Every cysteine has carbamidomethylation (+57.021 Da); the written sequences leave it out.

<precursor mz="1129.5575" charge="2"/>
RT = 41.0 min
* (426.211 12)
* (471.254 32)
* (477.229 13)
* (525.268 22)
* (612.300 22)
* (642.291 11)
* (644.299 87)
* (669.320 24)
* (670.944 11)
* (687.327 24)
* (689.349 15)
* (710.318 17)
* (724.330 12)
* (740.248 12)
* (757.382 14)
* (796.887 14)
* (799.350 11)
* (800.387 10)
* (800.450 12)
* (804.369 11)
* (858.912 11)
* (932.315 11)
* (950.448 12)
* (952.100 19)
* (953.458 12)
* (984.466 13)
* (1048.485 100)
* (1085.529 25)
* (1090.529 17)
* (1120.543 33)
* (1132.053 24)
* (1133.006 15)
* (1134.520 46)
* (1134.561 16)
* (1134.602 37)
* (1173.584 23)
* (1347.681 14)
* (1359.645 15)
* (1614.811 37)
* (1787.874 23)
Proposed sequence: LQQTPTPM(ox)ATPGYVIPEENR (good)
Mods: oxidation on M8
Calculated monoisotopic mass: 2257.1049 Da
Mass error: -2.0 ppm
Bond coverage: 5 of 19
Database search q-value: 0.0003
Neutral mass: 2257.100 Da
Stretches of unproven order: L1-T4, P5-A9, P11-V14, P16-R20
Ions assigned: [(644.299, "y_5"), (757.382, "y_6"), (1173.584, "y_10"), (1787.874, "y_16"), (471.254, "b_4"), (984.466, "b_9"), (1085.529, "b_10"), (1614.811, "b_15"), (1120.543, "parent-H2O++")]

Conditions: Organism(s): Arabidopsis thaliana. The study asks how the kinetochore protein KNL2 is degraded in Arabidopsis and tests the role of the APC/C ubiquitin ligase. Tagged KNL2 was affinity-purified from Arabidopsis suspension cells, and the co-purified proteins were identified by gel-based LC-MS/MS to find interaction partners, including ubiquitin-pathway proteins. Conditions of this sample: extract: IgG bead affinity purification, in-gel tryptic digest. Proteolysis: trypsin. Spectra from maXis.